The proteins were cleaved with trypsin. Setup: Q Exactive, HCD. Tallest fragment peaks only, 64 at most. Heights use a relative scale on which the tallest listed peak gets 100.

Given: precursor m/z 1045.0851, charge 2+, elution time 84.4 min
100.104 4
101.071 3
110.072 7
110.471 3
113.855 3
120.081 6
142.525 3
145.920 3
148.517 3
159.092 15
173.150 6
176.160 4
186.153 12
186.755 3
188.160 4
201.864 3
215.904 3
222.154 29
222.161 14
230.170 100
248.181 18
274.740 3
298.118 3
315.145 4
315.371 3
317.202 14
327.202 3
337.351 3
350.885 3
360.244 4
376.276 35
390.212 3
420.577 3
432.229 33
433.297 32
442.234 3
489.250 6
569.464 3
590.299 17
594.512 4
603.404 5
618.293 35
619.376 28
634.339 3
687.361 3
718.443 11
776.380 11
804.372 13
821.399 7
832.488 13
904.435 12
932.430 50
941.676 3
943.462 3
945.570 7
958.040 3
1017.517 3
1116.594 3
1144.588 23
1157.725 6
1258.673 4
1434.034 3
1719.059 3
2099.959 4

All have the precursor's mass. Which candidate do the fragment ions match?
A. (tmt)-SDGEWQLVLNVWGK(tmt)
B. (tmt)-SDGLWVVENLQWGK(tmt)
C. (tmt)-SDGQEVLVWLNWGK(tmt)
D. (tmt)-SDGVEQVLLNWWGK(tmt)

A, peptide (tmt)-SDGEWQLVLNVWGK(tmt). Matching b and y ions: 14 for A, 6 for B, 6 for C and 6 for D.

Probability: 0.99
Peak identities:
ion	m/z
intact tag	230.170
b6	932.430
b4	618.293
y1	376.276
b2	432.229
y2	433.297
y3	619.376
b8	1144.588
a4	590.299
imm W	159.092
b1	317.202
b5	804.372
y5	832.488
a6	904.435
a5	776.380
y4	718.443
y6	945.570
b3	489.250
y8	1157.725
internal WQ	315.145
internal VLN	327.202
a8	1116.594
imm Q	101.071